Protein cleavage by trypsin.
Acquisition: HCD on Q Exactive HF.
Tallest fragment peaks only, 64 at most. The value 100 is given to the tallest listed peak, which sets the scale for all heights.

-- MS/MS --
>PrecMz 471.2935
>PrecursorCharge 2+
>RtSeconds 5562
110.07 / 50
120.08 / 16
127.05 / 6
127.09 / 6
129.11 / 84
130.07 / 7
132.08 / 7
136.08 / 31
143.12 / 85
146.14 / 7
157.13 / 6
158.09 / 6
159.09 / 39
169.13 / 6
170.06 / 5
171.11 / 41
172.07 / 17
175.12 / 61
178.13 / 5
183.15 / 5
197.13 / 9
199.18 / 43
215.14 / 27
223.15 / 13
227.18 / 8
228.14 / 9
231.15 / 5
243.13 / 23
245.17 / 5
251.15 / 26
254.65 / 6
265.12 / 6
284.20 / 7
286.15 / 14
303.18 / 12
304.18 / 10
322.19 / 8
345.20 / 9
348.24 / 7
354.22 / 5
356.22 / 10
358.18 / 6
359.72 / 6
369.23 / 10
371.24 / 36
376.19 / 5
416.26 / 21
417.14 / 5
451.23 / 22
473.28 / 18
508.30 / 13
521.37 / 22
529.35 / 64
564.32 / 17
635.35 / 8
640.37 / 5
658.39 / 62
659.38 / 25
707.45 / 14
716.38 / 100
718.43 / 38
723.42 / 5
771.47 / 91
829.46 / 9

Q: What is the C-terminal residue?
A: R, arginine.

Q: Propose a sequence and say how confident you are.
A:
#1 AVLELLQR (prob. 0.99)

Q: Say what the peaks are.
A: 143.12 a2, 158.09 y1-NH3, 171.11 b2, 175.12 y1, 284.20 b3, 286.15 y2-NH3, 303.18 y2, 356.22 internal LEL, 416.26 y3, 529.35 y4, 640.37 y5-H2O, 658.39 y5, 771.47 y6